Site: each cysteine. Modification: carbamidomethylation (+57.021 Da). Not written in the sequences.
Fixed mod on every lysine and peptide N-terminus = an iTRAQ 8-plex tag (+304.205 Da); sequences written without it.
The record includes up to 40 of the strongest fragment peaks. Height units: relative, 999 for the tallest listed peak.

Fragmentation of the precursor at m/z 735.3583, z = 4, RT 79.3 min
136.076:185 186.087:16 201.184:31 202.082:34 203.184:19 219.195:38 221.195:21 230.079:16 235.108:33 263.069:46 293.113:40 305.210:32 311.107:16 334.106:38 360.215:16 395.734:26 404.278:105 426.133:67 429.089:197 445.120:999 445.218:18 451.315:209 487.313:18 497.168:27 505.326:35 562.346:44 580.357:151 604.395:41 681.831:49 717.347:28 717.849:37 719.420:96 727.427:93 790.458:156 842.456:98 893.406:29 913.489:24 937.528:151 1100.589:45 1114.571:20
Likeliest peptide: VTVDAFYM[Oxidation]DAYEVSNADFEK
Probability correct: 99%
Monoisotopic mass: 2937.4204 Da | Precursor error: -5.5 ppm | Bond coverage: 13 of 19 | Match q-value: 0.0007 | Residues the ladder does not order: M8-V13, S14-N15
Peak annotations: imm. Y = 136.076, int NA = 186.087, int SN = 202.082, int AY = 235.108, int M[Oxidation]D = 263.069, int YE = 293.113, tag ion = 305.210, int YM[Oxidation] = 311.107, int M[Oxidation]DA = 334.106, b1 = 404.278, int YM[Oxidation]D = 426.133, y1 = 451.315, b2-H2O = 487.313, int YM[Oxidation]DA = 497.168, b2 = 505.326, y2-H2O = 562.346, y2 = 580.357, b3 = 604.395, b4 = 719.420, y3 = 727.427, b5 = 790.458, y4 = 842.456, y5 = 913.489, b6 = 937.528, b7 = 1100.589, y7 = 1114.571

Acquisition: The sample was taken from Rattus rattus. Digestion protease: trypsin. The peptide ions were fragmented by HCD; the mass spectrometer was LTQ Orbitrap Velos.